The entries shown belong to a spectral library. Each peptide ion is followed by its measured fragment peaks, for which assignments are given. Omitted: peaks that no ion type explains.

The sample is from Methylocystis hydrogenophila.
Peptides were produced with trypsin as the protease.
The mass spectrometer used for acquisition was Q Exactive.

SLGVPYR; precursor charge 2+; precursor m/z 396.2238
60.0452	5	a1+
70.0659	13	immonium P
72.0816	20	immonium V
86.0971	46	immonium L/I
136.0757	5	immonium Y
158.0946	3	y1-NH3+
173.1286	100	a2+
175.1189	17	y1+
201.1235	23	b2+
258.1450	17	b3+
418.2116	11	y3-NH3+
435.2343	33	y3+
591.3251	58	y5+
Conf.: fairly confident

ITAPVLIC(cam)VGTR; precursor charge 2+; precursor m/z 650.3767
141.1021	8	int. AP-CO
169.0974	12	int. AP
173.0920	5	int. TA
175.1187	14	y1+
187.1441	19	a2+
197.1285	100	b2-H2O+
215.1391	18	b2+
268.1656	34	b3-H2O+
310.2122	19	int. PVL
333.1891	8	y3+
381.2496	7	int. APVL
423.2955	4	int. PVLI
432.2560	7	y4+
507.7920	61	y9++
543.3120	13	y10++
592.2872	34	y5+
705.3708	45	y6+
818.4548	71	y7+
917.5238	24	y8+
1014.5763	75	y9+
1085.6135	30	y10+
1186.6554	11	y11+
Conf.: confident

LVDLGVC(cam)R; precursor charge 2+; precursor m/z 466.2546
72.0816	30	immonium V
86.0971	85	immonium L/I
175.1191	7	y1+
185.1650	100	a2+
201.1240	5	int. DL-CO
213.1600	27	b2+
215.1018	2	int. VD
229.1188	2	int. DL
286.1401	2	int. DLG
318.1240	6	y2-NH3+
328.1867	20	b3+
335.1490	3	y2+
434.2188	3	y3+
474.2164	1	y4-NH3+
491.2399	34	y4+
604.3235	33	y5+
702.3235	3	y6-NH3+
719.3504	90	y6+
818.4199	9	y7+
Conf.: confident

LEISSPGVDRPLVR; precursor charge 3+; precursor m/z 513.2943
157.1088	2	y1-H2O+
173.1288	2	int. IS-CO
175.1190	15	y1+
201.1237	2	int. IS
215.1392	39	a2+
243.1340	31	b2+
274.1873	26	y2+
320.7164	11	y5++
369.1743	2	int. PGVD
484.3260	4	y4+
496.2890	8	y9-NH3++
504.8011	18	y9++
539.8070	2	y10-NH3++
548.3176	15	y10++
582.8294	2	y11-H2O++
591.8334	65	y11++
639.3734	4	y12-H2O++
648.3754	100	y12++
703.8908	8	y13-H2O++
712.8968	27	y13++
738.4258	2	y6-NH3+
894.5164	2	y8-NH3+
991.5662	3	y9-NH3+
Conf.: fairly confident
Competing matches: LELSSPGVDRPLVR (doubtful)